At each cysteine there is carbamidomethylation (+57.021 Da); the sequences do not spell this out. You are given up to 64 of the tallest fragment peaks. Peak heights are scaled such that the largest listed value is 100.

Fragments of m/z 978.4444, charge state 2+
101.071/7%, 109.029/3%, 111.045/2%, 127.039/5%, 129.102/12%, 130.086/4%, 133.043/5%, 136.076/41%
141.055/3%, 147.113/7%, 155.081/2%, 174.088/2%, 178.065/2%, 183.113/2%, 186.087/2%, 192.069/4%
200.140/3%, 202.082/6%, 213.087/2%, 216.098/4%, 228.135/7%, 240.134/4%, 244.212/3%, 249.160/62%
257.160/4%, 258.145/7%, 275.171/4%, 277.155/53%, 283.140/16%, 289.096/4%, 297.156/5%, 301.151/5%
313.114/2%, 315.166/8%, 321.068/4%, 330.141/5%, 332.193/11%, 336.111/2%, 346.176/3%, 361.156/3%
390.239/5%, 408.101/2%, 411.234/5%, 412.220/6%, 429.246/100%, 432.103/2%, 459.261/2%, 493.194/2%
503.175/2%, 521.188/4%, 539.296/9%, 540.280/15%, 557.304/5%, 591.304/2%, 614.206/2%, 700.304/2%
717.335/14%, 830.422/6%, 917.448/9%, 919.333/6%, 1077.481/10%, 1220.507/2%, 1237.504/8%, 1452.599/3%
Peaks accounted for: y1 +K = 147.113; y2 +Q = 275.171; y3 +G = 332.193; y4 +P = 429.246; y5 +Q = 557.304; y6 +C = 717.335; y7 +L = 830.422; y8 +S = 917.448; y9 +C = 1077.481; y10 +C = 1237.504; y12 +SQ = 1452.599; b2 +YL = 277.155; b3 +I = 390.239; y1-H2O = 129.102; y1-NH3 = 130.086; y2-H2O = 257.160; y2-NH3 = 258.145; y3-NH3 = 315.166; y4-H2O = 411.234; y4-NH3 = 412.220; y5-NH3 = 540.280; y6-NH3 = 700.304; a2 = 249.160; PG internal = 155.081; NS-CO internal = 174.088; GQ internal = 186.087; IN-CO internal = 200.140; NS internal = 202.082; SQ internal = 216.098; IN internal = 228.135; QPG internal = 283.140; QC internal = 289.096; CC internal = 321.068; NSQ internal = 330.141; CSL internal = 361.156; CCS internal = 408.101; CCSL internal = 521.188; immonium Q = 101.071; immonium C(cam) = 133.043; immonium Y = 136.076
ID: YLINSQCCSLCQPGQK (prob. 99%)
Calculated mass: 1954.8699 Da
Mass error: +2.2 ppm
Organism: Homo sapiens
Precursor neutral mass: 1954.874 Da

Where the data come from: Source organism: Homo sapiens. Recorded for this sample: material: primary macrophages; treatment: uninfected; time: 6 h; extract: phosphopeptide enrichment (iron affinity); method: Q Exactive positive DDA top10 HCD, 110 min gradient. Fragmentation was carried out by HCD.